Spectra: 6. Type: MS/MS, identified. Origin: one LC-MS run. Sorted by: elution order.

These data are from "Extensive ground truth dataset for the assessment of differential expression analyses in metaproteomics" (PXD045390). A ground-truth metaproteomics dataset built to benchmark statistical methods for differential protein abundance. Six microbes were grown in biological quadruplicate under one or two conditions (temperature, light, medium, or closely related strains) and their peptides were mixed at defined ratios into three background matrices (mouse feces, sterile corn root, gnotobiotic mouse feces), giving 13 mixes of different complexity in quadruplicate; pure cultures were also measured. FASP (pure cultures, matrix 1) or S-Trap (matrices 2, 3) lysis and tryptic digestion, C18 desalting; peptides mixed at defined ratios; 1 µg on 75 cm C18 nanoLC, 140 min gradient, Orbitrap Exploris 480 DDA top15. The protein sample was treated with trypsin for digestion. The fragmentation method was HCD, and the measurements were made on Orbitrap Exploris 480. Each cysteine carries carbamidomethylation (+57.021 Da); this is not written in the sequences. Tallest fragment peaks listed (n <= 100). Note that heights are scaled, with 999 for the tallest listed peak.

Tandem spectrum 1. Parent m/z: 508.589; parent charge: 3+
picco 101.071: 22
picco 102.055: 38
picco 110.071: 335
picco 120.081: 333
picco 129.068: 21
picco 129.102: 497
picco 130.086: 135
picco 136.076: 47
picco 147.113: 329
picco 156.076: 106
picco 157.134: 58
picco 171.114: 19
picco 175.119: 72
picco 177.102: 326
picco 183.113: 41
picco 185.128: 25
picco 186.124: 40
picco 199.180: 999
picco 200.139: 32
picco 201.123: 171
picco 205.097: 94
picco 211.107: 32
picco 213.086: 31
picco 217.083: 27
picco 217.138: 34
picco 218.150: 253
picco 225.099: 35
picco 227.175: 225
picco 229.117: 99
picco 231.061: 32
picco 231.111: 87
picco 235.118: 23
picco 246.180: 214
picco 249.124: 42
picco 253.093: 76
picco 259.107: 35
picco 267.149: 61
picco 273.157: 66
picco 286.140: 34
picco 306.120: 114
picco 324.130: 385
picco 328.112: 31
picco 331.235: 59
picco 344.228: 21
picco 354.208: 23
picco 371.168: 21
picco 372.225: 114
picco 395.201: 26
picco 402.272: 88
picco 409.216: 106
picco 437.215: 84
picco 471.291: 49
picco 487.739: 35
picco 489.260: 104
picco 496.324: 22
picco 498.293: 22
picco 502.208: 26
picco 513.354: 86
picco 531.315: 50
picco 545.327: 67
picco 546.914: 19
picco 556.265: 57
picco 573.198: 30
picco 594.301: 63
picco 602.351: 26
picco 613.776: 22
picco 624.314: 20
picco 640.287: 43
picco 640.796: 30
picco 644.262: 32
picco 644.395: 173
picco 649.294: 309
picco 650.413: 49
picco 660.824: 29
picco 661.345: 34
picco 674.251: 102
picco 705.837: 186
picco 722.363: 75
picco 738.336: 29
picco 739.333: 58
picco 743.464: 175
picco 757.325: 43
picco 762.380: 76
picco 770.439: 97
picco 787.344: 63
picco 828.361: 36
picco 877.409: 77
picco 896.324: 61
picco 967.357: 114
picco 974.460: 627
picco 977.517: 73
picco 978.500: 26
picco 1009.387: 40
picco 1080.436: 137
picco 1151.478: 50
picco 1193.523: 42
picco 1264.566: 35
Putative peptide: LLADHPDCAEALAK
How sure: near certain, 99%
Could also be: none
Mods: only the fixed ones
Neutral mass: 1522.745 Da
Fragment assignments: {"imm. E": 102.055, "imm. H": 110.071, "y1-H2O": 129.102, "y1-NH3": 130.086, "y1": 147.113, "int. LA-CO": 157.134, "int. LA": 185.128, "a2": 199.180, "y2-H2O": 200.139, "y2-NH3": 201.123, "int. PD": 213.086, "y2": 218.150, "int. DH-CO": 225.099, "b2": 227.175, "int. HP": 235.118, "int. DH": 253.093, "int. ADH": 324.130, "y3": 331.235, "y4": 402.272, "int. LADH": 437.215, "y9²⁺": 487.739, "y5": 531.315, "y10²⁺": 556.265, "int. PDCAE": 573.198, "y6": 602.351, "y11²⁺": 613.776, "y12-H2O²⁺": 640.287, "y12²⁺": 649.294, "y13²⁺": 705.837, "b7": 762.380, "y8": 877.409, "y9": 974.460, "b11": 1193.523}

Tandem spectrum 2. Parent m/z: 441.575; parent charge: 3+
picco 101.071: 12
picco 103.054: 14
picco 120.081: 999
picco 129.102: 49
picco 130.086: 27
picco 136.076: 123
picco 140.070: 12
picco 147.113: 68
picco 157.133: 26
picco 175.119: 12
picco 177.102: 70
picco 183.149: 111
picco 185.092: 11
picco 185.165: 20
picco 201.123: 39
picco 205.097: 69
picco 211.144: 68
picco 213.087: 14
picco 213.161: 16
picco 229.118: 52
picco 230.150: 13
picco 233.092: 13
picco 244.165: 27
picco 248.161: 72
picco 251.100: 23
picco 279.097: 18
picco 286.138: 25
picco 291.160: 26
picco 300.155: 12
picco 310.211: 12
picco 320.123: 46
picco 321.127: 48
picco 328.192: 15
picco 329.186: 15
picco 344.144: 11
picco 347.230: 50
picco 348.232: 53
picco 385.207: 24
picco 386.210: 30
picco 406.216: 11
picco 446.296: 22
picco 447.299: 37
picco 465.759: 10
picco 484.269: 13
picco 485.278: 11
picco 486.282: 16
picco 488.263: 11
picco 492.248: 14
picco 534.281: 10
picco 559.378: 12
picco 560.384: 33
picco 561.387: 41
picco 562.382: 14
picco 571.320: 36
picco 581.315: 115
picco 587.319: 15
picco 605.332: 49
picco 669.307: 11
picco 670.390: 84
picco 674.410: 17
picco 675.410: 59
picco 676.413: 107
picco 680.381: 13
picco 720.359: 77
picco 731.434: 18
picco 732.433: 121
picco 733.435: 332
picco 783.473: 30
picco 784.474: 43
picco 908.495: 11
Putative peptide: ETAIDLVPHTAR
How sure: very likely, 90%
Could also be: none
Mods: none
Source protein: 3-oxoacyl-[acyl-carrier-protein] synthase 2 (fabF1, Q1MJ05)
Organism: Rhizobium johnstonii
Neutral mass: 1321.703 Da
Fragment assignments: {"y1": 175.119, "b2-H2O": 213.087, "y5²⁺": 291.160, "y4": 484.269, "y5": 581.315, "y6": 680.381, "y8": 908.495}

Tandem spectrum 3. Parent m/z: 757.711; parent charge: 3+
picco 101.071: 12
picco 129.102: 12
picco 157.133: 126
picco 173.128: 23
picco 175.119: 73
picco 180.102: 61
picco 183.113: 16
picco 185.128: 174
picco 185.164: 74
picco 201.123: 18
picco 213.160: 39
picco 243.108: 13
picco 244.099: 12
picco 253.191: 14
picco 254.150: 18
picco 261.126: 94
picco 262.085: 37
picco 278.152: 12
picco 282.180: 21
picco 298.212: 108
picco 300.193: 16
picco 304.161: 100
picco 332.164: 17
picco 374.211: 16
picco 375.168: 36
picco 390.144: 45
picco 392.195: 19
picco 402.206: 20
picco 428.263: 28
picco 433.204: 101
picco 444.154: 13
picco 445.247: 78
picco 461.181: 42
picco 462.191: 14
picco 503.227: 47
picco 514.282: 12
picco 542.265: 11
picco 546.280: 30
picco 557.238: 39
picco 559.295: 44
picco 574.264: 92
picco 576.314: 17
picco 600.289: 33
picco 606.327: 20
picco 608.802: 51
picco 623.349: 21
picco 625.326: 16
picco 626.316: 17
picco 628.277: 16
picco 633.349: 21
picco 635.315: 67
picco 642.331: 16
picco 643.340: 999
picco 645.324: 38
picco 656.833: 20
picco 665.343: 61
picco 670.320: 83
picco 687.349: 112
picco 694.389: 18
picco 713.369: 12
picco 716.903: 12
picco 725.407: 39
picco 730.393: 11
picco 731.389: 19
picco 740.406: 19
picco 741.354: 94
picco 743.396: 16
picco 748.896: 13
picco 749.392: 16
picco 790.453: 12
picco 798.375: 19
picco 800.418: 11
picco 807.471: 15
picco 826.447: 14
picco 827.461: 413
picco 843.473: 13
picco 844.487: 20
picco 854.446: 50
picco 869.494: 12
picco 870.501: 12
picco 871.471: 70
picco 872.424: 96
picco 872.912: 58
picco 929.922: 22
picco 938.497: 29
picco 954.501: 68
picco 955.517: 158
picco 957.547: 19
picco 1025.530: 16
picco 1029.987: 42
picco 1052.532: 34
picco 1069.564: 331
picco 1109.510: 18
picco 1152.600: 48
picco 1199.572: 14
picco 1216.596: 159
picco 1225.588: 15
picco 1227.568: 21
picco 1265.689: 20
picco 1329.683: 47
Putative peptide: VLSIDPNCRPGLAQDPEAYR
How sure: very likely, 90%
Could also be: none
Mods: only the fixed ones
Source protein: Fructokinase (pRL80080, Q1M9D7)
Organism: Rhizobium johnstonii
Neutral mass: 2270.111 Da
Fragment assignments: {"imm. Q": 101.071, "y1": 175.119, "a2": 185.164, "b2": 213.160, "b3-H2O": 282.180, "b3": 300.193, "y3-NH3": 392.195, "y11-NH3²⁺": 600.289, "y11²⁺": 608.802, "y5": 635.315, "y16²⁺": 929.922, "y18²⁺": 1029.987, "y11-NH3": 1199.572, "y11": 1216.596}
Likely interfering peptide: AIIM(ox)NQALPIEER/2 at m/z 757.41, with b2 185.128, b3 298.212, y2 304.161, y3 433.204, b4 445.247, b5 559.295, y5 643.340, b6 687.349, y7 827.461, b8 871.471, y8 955.517, y9 1069.564, y11 1329.683

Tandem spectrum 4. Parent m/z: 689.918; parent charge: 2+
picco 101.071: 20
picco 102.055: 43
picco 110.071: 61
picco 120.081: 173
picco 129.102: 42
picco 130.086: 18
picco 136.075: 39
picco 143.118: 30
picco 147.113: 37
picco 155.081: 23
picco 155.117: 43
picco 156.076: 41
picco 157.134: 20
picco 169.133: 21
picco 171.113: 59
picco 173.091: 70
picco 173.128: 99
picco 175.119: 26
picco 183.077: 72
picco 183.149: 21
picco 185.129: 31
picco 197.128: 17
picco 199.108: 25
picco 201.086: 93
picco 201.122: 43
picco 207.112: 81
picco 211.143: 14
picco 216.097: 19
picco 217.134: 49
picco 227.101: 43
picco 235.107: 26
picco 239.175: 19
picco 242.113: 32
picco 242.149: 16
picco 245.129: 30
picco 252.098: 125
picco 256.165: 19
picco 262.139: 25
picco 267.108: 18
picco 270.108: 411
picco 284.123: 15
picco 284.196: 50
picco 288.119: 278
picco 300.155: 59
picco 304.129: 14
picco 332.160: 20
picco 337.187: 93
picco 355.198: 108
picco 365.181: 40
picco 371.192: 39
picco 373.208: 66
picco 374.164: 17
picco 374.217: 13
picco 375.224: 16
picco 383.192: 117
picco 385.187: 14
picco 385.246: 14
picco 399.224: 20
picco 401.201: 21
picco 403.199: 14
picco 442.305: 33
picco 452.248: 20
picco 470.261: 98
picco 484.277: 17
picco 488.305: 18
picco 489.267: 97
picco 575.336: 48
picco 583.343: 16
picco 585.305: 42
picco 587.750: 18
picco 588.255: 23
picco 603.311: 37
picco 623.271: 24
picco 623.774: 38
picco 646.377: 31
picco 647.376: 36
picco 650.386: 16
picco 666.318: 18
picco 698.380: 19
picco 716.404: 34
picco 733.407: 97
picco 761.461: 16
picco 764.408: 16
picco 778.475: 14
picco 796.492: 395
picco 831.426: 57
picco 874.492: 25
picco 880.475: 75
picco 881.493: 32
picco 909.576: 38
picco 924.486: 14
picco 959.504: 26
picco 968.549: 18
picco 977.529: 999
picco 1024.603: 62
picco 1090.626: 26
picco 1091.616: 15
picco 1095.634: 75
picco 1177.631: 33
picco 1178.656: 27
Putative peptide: VAIADIPLGSPVVK
How sure: near certain, 99%
Could also be: none
Mods: none
Neutral mass: 1377.821 Da
Fragment assignments: {"y1-H2O": 129.102, "y1-NH3": 130.086, "a2": 143.118, "y1": 147.113, "b2": 171.113, "b3": 284.196, "y4": 442.305, "b5-H2O": 452.248, "b5": 470.261, "b6": 583.343, "y8-H2O": 778.475, "y8": 796.492, "y9": 909.576, "y10": 1024.603, "y11": 1095.634}
Likely interfering peptide: EASIPFSASLLDK/2 at m/z 689.37, with b2 201.086, y2 262.139, b3 288.119, y3 375.224, b4 401.201, y4 488.305, y5 575.336, y6 646.377, y7 733.407, y8 880.475, y9 977.529

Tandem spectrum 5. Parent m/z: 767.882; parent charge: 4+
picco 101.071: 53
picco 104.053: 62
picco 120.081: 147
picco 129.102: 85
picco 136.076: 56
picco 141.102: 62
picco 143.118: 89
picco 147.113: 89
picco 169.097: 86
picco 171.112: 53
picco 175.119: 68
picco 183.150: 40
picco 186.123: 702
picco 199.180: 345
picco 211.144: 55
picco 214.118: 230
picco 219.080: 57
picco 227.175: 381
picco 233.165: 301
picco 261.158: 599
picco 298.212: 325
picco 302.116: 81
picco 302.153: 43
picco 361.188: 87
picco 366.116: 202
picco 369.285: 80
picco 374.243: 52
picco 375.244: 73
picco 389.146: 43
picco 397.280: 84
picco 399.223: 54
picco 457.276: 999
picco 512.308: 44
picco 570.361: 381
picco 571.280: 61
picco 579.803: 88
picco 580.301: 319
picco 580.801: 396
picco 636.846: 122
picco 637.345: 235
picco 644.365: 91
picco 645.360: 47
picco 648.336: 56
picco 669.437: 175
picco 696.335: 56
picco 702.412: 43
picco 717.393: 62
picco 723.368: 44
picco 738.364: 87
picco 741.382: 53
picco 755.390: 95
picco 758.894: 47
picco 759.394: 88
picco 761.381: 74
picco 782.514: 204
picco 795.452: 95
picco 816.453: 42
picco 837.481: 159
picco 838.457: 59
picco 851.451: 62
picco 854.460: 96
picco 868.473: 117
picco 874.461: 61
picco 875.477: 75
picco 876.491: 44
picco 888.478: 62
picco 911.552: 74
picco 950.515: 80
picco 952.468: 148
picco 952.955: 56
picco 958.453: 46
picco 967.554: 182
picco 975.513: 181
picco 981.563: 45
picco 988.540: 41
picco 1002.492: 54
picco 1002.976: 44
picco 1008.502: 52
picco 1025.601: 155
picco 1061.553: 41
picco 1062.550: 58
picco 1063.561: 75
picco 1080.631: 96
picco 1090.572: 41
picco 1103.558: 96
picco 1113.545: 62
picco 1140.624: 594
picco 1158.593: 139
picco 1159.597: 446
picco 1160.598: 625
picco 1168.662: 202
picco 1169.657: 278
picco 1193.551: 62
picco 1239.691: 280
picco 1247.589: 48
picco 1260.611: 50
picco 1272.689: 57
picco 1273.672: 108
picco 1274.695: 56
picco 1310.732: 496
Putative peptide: NVFITPHDAAVSEENALFCHVETQIAR
How sure: very likely, 90%
Could also be: none
Mods: only the fixed ones
Source protein: 2-hydroxyacid dehydrogenase (RL0189, Q1MMX4)
Organism: Rhizobium johnstonii
Neutral mass: 3067.499 Da
Fragment assignments: {"imm. Q": 101.071, "imm. F": 120.081, "y1": 175.119, "a2": 186.123, "b2": 214.118, "b3": 361.188, "y6": 717.393, "y7": 816.453, "y9": 1113.545, "y22²⁺": 1247.589, "y10": 1260.611}

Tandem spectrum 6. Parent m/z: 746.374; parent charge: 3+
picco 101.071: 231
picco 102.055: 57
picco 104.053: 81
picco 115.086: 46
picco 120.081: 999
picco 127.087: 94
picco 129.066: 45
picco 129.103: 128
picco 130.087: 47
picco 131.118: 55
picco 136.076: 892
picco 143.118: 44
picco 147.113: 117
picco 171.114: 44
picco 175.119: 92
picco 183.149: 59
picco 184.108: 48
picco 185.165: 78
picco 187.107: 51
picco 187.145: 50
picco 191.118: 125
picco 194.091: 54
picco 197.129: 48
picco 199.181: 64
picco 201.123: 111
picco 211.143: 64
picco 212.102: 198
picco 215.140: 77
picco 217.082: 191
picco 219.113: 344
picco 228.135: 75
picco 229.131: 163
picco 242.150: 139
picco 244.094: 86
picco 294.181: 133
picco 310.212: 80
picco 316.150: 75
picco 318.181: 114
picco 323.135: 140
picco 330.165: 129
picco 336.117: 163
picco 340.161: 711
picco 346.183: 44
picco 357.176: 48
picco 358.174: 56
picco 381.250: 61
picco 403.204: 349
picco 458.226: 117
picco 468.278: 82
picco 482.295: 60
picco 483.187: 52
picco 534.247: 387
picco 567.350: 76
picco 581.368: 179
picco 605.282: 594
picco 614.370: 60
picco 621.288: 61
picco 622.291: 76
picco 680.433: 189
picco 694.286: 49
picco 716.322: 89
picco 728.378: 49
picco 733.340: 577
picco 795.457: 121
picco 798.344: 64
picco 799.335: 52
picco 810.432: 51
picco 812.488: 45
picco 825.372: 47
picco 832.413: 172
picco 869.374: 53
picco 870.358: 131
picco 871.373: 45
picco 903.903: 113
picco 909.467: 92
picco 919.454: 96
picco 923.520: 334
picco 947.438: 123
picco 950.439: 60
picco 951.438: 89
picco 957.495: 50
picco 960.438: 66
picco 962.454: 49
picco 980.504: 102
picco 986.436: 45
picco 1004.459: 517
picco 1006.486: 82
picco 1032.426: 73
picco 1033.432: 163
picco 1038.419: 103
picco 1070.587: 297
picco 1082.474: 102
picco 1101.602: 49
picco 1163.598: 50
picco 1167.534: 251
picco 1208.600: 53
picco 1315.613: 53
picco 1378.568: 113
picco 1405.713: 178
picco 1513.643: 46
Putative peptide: LPVTAVVDQFYGDVQAMGGNR
How sure: near certain, 99%
Could also be: none
Mods: none
Neutral mass: 2236.100 Da
Fragment assignments: {"imm. Q": 101.071, "imm. M": 104.053, "imm. F": 120.081, "imm. Y": 136.076, "int. AV-CO": 143.118, "int. AV": 171.114, "y1": 175.119, "a2": 183.149, "int. PV": 197.129, "int. VT": 201.123, "b2": 211.143, "int. VQ": 228.135, "int. DQ": 244.094, "b3": 310.212, "int. YGD": 336.117, "y3": 346.183, "y4": 403.204, "b5": 482.295, "int. FYGD": 483.187, "y5": 534.247, "int. PVTAVV": 567.350, "b6": 581.368, "y6": 605.282, "b7": 680.433, "y7-NH3": 716.322, "y7": 733.340, "b8": 795.457, "y8": 832.413, "b9": 923.520, "y9": 947.438, "y10-H2O": 986.436, "y10": 1004.459, "b10": 1070.587, "y11": 1167.534, "b13": 1405.713}